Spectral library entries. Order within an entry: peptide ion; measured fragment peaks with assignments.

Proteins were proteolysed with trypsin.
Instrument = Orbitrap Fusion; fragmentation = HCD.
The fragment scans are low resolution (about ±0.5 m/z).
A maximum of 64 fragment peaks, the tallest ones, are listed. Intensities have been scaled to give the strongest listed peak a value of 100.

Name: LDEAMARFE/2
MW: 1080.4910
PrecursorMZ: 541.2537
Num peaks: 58
120.29 9
129.11 17
157.12 24
175.10 14
183.15 32
185.20 46
201.15 71 a2
213.16 14
229.12 90 b2
230.13 10
245.10 19
295.13 11 y2
314.16 32
316.13 20
342.24 9
358.19 23 b3
359.18 9
383.24 9
413.22 10
414.22 13
429.24 21 b4
451.23 18 y3
473.29 10
485.24 26
522.27 70 y4
523.23 21 y4 13C
532.43 11 prec-H2O++
556.27 46
615.85 14
653.28 93 y5
654.24 31 y5 13C
665.92 21
669.34 40
670.32 15
724.31 94 y6
725.31 27 y6 13C
768.40 16
769.37 6
787.35 6 b7
788.44 7
835.31 12 y7-H2O
836.35 6
853.32 100 y7
854.34 41 y7 13C
897.46 13
898.47 4
907.51 4
950.32 5 y8-H2O
951.40 4
968.36 99 y8
969.34 41 y8 13C
970.34 4
1044.54 1
1045.54 2
1055.56 2
1082.59 3
1083.48 2
1084.56 2
Estimated confidence: 0.99

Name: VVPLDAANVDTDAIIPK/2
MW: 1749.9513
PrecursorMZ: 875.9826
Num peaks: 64
129.01 25 y1-H2O
136.05 42
147.13 19 y1
171.11 31 a2
183.20 43
187.12 32
211.16 21
217.17 14
226.16 20 y2-H2O
244.17 100 y2
245.18 14
293.03 25
326.18 43
330.17 19
357.16 27 y3
376.06 17
394.17 17
397.20 23
401.18 10
440.21 14
468.23 23
470.19 10 y4
490.17 13
541.30 12 y5
565.17 15
566.24 10
582.27 14
629.21 10
664.17 13
681.33 13
708.54 20
729.39 12
757.43 16 y7
777.09 68 y15++
833.34 13
835.63 14
872.49 25 y8
873.46 19
913.29 10
952.35 11
971.55 16 y9
973.36 10
980.66 10
984.61 11
1058.48 71
1059.52 27
1064.61 16
1083.50 15
1085.44 28 y10
1086.50 13 y10 13C
1129.48 23
1130.62 13
1156.49 38 y11
1157.75 11
1196.50 21
1197.53 10
1227.60 18 y12
1244.50 36
1245.47 20
1309.50 17
1310.67 9
1342.61 30 y13
1343.73 18 y13 13C
1552.75 17 y15
Estimated confidence: 0.99

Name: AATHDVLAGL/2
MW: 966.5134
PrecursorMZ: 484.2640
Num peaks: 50
129.06 44
132.07 62 y1
143.03 54 b2
175.08 36
189.08 100 y2
199.14 22
203.07 11
215.09 10
219.19 10
226.15 10 b3-H2O
260.10 11 y3
274.27 13
328.01 6
338.17 6
340.63 16
352.14 6
353.95 14
381.19 11 b4
425.18 12
478.12 11 b5-H2O
496.18 46 b5
497.18 9 b5 13C
538.23 13
548.25 29
567.20 16 a6
570.13 10
587.32 13 y6
595.23 60 b6
613.35 18
618.19 14
628.29 13
650.36 18
651.26 26
680.30 15 a7
708.31 48 b7
709.22 10 b7 13C
763.35 13
764.39 16
765.36 9
779.31 22 b8
802.71 4
803.60 9
820.56 4
821.42 8
836.37 16 b9
837.27 8 b9 13C
915.45 1
956.49 1
967.42 1
971.49 1
Estimated confidence: 0.99